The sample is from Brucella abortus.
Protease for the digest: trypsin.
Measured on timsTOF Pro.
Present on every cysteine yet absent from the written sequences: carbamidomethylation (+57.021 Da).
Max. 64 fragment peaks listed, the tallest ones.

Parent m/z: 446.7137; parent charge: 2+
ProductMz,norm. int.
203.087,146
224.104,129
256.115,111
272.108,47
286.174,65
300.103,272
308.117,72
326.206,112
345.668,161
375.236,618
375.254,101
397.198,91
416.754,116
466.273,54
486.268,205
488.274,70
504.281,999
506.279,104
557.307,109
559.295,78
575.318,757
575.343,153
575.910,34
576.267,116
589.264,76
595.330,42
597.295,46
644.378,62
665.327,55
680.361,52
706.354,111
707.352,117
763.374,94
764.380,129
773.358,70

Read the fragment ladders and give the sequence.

Neutral precursor mass: 891.413 Da, from m/z 446.7137 at charge 2+.

y ions in order from the C-terminus, measured from water plus a proton (19.018):
y 375.236: +356.218 = an unread stretch
y 504.281: +129.045 = E
y 575.318: +71.037 = A
y 706.354: +131.036 = M
y 763.374: +57.020 = G
Beyond the last y ion, up to the whole peptide (MH+): 129.05 = E

Partial sequence: EGMAE{356.218}.

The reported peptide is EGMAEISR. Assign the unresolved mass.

Gap 356.218 -> ISR (356.217)
Peptide mass: 891.412 Da (calculated).

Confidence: 0.99
Annotation: 375.236 [y3] | 504.281 [y4] | 575.318 [y5] | 706.354 [y6] | 763.374 [y7] | 486.268 [y4-H2O] | 557.307 [y5-H2O] | 300.103 [b3-H2O] | 203.087 [int. MA]